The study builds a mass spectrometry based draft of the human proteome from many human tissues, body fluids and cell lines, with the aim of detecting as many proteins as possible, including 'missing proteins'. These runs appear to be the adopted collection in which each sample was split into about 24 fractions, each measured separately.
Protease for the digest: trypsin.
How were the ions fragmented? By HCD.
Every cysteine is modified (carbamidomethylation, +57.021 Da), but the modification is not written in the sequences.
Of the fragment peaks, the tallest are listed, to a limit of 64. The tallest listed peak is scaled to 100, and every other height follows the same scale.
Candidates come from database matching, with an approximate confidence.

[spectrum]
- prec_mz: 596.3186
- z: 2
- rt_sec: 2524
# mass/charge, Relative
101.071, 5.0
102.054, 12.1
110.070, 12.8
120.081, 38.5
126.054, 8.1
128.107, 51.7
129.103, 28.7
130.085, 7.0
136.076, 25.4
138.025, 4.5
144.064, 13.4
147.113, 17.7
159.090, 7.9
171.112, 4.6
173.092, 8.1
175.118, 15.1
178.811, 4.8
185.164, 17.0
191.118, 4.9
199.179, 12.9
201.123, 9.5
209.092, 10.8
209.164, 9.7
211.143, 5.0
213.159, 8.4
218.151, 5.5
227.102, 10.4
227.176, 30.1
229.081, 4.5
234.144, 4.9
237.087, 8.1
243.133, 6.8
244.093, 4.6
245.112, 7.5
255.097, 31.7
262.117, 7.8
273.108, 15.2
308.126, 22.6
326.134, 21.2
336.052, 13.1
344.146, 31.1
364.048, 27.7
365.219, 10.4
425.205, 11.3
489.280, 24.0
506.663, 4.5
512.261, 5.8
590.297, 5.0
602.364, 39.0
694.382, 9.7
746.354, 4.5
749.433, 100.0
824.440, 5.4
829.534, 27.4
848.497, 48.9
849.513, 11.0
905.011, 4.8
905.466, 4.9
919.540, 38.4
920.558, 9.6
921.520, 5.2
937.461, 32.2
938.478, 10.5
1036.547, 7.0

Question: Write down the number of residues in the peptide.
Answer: The peptide has 10 residues.

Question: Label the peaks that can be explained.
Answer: 175.118 (y1 +R) | 489.280 (y4 +NIS) | 602.364 (y5 +I) | 749.433 (y6 +F) | 848.497 (y7 +V) | 919.540 (y8 +A) | 273.108 (b2 +(+42.01)-ET) | 344.146 (b3 +A) | 255.097 (b2-H2O) | 326.134 (b3-H2O) | 425.205 (b4-H2O) | 144.064 (a1) | 245.112 (a2) | 171.112 (internal AV) | 173.092 (internal TA) | 201.123 (internal IS) | 102.054 (imm E) | 120.081 (imm F)

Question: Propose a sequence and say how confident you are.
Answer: (+42.01)-ETAVFINISR
How sure: 0.99

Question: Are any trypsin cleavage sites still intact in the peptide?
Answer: No missed sites.

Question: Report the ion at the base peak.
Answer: Identity of m/z 749.433: y6 - the last 6 residues (FINISR), charge 1+.

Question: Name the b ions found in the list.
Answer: b2 and b3.